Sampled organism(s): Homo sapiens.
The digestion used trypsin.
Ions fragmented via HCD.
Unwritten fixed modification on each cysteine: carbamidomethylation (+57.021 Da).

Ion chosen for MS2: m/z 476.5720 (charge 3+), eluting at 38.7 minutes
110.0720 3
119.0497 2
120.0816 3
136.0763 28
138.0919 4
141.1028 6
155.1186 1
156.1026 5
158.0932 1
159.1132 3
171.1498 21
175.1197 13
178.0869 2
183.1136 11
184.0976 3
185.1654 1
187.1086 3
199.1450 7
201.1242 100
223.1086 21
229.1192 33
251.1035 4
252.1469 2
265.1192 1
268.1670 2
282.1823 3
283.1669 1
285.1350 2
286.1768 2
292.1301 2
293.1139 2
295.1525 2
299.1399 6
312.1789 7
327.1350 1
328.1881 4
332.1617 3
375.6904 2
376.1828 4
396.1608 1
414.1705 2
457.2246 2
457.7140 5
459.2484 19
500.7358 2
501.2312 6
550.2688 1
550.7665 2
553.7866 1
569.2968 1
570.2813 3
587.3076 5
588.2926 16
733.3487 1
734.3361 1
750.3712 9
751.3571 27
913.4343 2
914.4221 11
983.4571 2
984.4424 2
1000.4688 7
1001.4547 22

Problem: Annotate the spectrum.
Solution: 110.0720 is immonium H | 120.0816 is immonium F | 136.0763 is immonium Y | 158.0932 is y1-NH3 | 159.1132 is internal VS-CO | 171.1498 is internal VV-CO | 175.1197 is y1 | 187.1086 is internal VS | 199.1450 is internal VV | 201.1242 is a2 | 223.1086 is internal SY-CO | 229.1192 is b2 | 251.1035 is internal SY | 265.1192 is internal YQ(deam)-CO | 268.1670 is internal VVS-H2O | 285.1350 is internal FH | 286.1768 is internal VVS | 293.1139 is internal YQ(deam) | 295.1525 is y2-NH3 | 299.1399 is internal YY-CO | 312.1789 is y2 | 327.1350 is internal YY | 328.1881 is b3 | 376.1828 is y5++ | 396.1608 is internal SYY-H2O | 414.1705 is internal SYY | 457.7140 is y6++ | 459.2484 is y3 | 501.2312 is y7++ | 550.7665 is y8++ | 570.2813 is y4-H2O | 588.2926 is y4 | 734.3361 is y5-NH3 | 751.3571 is y5 | 914.4221 is y6 | 1001.4547 is y7

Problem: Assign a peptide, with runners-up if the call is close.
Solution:
  DLVVSYYQ(deam)FHR (firm)

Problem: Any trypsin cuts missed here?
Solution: None.

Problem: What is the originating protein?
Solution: Sulfotransferase 4A1 (SULT4A1, Q9BR01), residues 137 to 147.

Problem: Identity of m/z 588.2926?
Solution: m/z 588.2926, ion y4, the last 4 residues (QFHR), charge 1+.

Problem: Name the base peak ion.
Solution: The ion a2 gives the peak at m/z 201.1242; it corresponds to the first 2 residues (DL), charge 1+, minus CO.